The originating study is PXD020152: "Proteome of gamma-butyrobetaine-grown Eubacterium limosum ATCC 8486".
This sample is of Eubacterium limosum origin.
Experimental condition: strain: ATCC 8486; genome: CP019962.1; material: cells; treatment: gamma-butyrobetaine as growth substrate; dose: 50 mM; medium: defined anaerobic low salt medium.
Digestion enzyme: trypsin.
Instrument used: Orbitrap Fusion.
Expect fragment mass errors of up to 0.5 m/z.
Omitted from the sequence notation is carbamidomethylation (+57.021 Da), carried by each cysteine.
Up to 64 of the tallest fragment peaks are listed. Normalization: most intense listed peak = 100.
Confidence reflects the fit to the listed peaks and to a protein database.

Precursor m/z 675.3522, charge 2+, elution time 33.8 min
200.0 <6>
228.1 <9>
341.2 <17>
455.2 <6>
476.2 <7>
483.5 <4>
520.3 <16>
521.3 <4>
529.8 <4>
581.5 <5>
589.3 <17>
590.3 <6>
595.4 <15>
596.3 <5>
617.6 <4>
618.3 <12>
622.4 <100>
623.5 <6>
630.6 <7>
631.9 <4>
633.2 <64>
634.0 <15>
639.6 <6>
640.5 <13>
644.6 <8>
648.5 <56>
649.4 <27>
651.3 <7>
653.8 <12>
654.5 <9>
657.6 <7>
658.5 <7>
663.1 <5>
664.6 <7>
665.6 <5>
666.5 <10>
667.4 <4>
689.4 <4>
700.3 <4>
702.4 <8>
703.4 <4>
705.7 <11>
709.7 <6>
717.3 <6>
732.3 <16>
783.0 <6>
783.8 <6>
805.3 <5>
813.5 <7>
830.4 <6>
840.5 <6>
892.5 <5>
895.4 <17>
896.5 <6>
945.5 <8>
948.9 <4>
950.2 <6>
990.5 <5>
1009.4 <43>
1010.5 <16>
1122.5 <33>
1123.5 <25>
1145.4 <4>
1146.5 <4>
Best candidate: NLLNYVIDEEK, 99%
Mods: none; Elemental formula: C60H96N14O21; Monoisotopic mass: 1348.6874 Da; Precursor mass error: +1.8 ppm; Share of listed intensity explained: 42%; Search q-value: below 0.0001; Protein's organism: Eubacterium limosum; Observed mass: 1348.690 Da; Residues whose order the peaks leave open: N1-L2, E9-K11
Assignments:
200.0 <6> a2
228.1 <9> b2
341.2 <17> b3
455.2 <6> b4
476.2 <7> ?
483.5 <4> ?
520.3 <16> y4
521.3 <4> y4 iso1
529.8 <4> ?
581.5 <5> ?
589.3 <17> ?
590.3 <6> ?
595.4 <15> ?
596.3 <5> ?
617.6 <4> ?
618.3 <12> b5 or y10^2
622.4 <100> ?
623.5 <6> ?
630.6 <7> ?
631.9 <4> ?
633.2 <64> y5
634.0 <15> ?
639.6 <6> ?
640.5 <13> ?
644.6 <8> ?
648.5 <56> ?
649.4 <27> ?
651.3 <7> ?
653.8 <12> ?
654.5 <9> ?
657.6 <7> ?
658.5 <7> ?
663.1 <5> ?
664.6 <7> ?
665.6 <5> ?
666.5 <10> parent-H2O^2
667.4 <4> ?
689.4 <4> ?
700.3 <4> b6-NH3
702.4 <8> ?
703.4 <4> ?
705.7 <11> ?
709.7 <6> ?
717.3 <6> b6
732.3 <16> y6
783.0 <6> ?
783.8 <6> ?
805.3 <5> ?
813.5 <7> b7-NH3
830.4 <6> b7
840.5 <6> ?
892.5 <5> ?
895.4 <17> y7
896.5 <6> y7 iso1
945.5 <8> b8
948.9 <4> ?
950.2 <6> ?
990.5 <5> ?
1009.4 <43> y8
1010.5 <16> y8 iso1
1122.5 <33> y9
1123.5 <25> y9 iso1
1145.4 <4> ?
1146.5 <4> ?